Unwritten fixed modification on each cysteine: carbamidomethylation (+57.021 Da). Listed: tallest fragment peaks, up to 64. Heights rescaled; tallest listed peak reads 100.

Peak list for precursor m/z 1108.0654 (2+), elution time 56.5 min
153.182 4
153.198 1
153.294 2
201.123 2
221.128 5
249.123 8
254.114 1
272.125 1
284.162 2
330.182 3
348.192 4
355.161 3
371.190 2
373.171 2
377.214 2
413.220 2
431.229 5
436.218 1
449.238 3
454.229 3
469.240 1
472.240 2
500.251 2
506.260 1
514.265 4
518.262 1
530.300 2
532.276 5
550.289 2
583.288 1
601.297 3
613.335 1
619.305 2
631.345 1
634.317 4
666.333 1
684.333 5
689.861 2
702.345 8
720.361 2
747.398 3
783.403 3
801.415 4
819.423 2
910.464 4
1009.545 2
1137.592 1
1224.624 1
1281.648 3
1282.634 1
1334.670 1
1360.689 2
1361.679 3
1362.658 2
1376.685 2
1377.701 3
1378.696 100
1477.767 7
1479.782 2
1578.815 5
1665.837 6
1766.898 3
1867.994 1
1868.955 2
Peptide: TFVTTSTVPGSQVYIQETTR [0.99]
Modifications: none; Molecular formula: C97H155N25O34; Monoisotopic mass: 2214.1168 Da; Matched intensity: 73%; From protein: Paramyosin, long form (Prm, P35415); Taxon: Drosophila melanogaster; Precursor neutral mass: 2214.116 Da
Identified fragments: 201.12 int VT; 221.13 a2; 249.12 b2; 330.18 b3-H2O; 348.19 b3; 377.21 y3; 431.23 b4-H2O; 449.24 b4; 469.24 int PGSQV; 472.24 int IQET; 506.26 y4; 532.28 b5-H2O; 550.29 b5; 619.31 b6-H2O; 634.32 y5; 689.86 y12 2+; 720.36 b7-H2O; 747.40 y6; 819.42 b8-H2O; 910.46 y7; 1009.55 y8; 1137.59 y9; 1224.62 y10; 1281.65 y11; 1360.69 y12-H2O; 1361.68 y12-NH3; 1378.70 y12; 1477.77 y13; 1578.82 y14; 1665.84 y15; 1766.90 y16

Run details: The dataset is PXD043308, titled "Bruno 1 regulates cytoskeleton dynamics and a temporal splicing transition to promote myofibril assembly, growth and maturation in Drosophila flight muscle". The sample derives from Drosophila melanogaster. Experimental condition: material: flight muscle. The peptides come from proteins digested with trypsin. Peptides were fragmented with HCD and the spectra were recorded on Q Exactive HF.